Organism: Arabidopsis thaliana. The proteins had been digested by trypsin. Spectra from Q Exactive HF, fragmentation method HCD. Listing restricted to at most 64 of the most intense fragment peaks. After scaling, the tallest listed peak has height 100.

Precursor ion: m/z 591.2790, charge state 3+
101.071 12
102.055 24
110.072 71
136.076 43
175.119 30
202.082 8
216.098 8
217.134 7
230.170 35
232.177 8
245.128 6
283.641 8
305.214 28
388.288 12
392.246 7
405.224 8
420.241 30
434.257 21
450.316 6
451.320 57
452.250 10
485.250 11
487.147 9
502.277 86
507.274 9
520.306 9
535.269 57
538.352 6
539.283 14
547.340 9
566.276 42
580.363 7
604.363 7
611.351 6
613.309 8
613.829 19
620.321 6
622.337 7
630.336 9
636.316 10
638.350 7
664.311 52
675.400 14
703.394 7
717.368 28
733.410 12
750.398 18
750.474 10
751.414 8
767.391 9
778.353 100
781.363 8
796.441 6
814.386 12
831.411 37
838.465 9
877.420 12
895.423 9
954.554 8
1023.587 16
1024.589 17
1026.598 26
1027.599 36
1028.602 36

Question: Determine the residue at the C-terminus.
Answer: Arginine, written R.

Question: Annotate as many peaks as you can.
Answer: imm. Q = 101.07; imm. E = 102.06; y1 = 175.12; y4 2+ = 283.64; whole tag = 305.21; a1 = 392.25; y3-CH4SO = 405.22; b1 = 420.24; y4-CH4SO = 502.28; a2 = 507.27; b2 = 535.27; y4 = 566.28; y5-CH4SO = 630.34; a3 = 636.32; b3 = 664.31; y6-CH4SO = 717.37; b4 = 778.35; y6 = 781.36; y7-CH4SO = 831.41; b5 = 877.42

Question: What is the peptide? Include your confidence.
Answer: [TMTpro]-DDENVNSQPFM[Oxidation]R
Reliability: high, 99%
Other contenders: none

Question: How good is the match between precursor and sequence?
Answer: Against the calculated m/z of 591.2795, the error is -0.9 ppm.

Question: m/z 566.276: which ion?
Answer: What appears at m/z 566.276 is y4, namely the last 4 residues (PFMR), charge 1+.